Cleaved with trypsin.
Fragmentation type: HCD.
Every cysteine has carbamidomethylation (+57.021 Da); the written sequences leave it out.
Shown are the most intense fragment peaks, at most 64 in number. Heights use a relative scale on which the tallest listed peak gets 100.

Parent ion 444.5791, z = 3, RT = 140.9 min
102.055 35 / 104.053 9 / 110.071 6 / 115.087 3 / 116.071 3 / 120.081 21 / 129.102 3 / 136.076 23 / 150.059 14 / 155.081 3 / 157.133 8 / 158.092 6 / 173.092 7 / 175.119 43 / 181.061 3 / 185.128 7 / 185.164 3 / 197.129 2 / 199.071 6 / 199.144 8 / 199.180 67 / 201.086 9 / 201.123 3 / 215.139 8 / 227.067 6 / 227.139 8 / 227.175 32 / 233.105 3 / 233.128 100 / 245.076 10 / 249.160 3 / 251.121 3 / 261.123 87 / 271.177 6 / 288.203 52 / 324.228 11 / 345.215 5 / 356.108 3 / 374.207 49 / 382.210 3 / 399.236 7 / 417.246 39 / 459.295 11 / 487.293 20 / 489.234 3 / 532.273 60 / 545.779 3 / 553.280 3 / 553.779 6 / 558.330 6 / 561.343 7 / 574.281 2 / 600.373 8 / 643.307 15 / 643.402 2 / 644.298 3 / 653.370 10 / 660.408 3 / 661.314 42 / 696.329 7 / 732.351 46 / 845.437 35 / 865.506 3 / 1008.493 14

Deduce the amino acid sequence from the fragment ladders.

A neutral mass of 1330.715 Da follows from the precursor at m/z 444.5791 with charge 3+.

In the y series, reading runs from the C-terminus and begins at water plus a proton (19.018):
y1 175.119: +156.101 = R
y2 288.203: +113.084 = L/I
y3 417.246: +129.043 = E
y4 532.273: +115.027 = D
y5 661.314: +129.041 = E
y6 732.351: +71.037 = A
y7 845.437: +113.086 = L/I
y8 1008.493: +163.056 = Y
Final y -> MH+: 323.23 = unidentified residues

b ladder (N-terminus first), start = proton (1.007):
b2 227.175: +226.168 = maybe L/I + L/I
b3 324.228: +97.053 = P
b4 487.293: +163.065 = Y
b5 600.373: +113.080 = L/I

Partial sequence: [gap 226.168]PYLAEDELR. L stands for leucine or isoleucine, which have the same mass.

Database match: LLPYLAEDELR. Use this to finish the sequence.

The gap of 226.168 is LL, calculated 226.168.
Total: 1330.713 Da calculated, 1330.715 Da from the precursor.

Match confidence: high
Peak identities:
175.119  y1
288.203  y2
417.246  y3
532.273  y4
661.314  y5
732.351  y6
845.437  y7
1008.493  y8
553.280  y9++
227.175  b2
324.228  b3
487.293  b4
600.373  b5
158.092  y1-NH3
271.177  y2-NH3
399.236  y3-H2O
643.307  y5-H2O
199.180  a2
459.295  a4
157.133  internal LA-CO
173.092  internal AE-CO
185.128  internal LA
201.086  internal AE
227.067  internal ED-H2O
233.128  internal PY-CO
245.076  internal ED
261.123  internal PY
374.207  internal LPY
102.055  Imm-E
136.076  Imm-Y